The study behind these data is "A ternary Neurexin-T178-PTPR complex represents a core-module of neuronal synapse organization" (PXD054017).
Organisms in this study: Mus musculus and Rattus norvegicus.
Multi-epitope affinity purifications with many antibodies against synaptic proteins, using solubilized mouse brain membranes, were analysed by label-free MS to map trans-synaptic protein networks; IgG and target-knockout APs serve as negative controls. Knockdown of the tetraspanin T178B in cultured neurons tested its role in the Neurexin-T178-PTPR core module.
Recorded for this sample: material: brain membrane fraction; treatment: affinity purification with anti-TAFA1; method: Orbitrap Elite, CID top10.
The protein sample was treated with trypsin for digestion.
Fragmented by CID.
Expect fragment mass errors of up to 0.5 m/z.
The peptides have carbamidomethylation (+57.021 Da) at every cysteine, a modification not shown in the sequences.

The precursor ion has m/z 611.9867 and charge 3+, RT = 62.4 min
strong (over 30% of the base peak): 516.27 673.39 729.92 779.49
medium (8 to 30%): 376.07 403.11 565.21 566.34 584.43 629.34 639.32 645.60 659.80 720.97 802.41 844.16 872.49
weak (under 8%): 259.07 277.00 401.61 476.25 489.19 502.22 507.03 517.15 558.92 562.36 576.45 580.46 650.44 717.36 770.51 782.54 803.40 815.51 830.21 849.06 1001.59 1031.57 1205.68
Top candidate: M[+15.9949]EVLTDKEGWILIDR
Conf.: 0.99
Modified residues: oxidation on M1 | Formula: C81H132N20O26S | Theoretical neutral mass: 1832.9342 Da | Precursor error: +2.2 ppm | Intensity explained: 72% | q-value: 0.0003 | Precursor neutral mass: 1832.938 Da
Fragment assignments: 277.00 b(2), 376.07 b(3), 403.11 y(3), 489.19 b(4), 516.27 y(4), 517.15 y(4) isotope, 565.21 y(9)++, 629.34 y(5), 659.80 b(11)++, 673.39 y(11)++, 720.97 y(12)-H2O++, 729.92 y(12)++, 770.51 y(13)-H2O++, 779.49 y(13)++, 815.51 y(6), 830.21 b(14)++, 844.16 y(14)++, 872.49 y(7), 1001.59 y(8)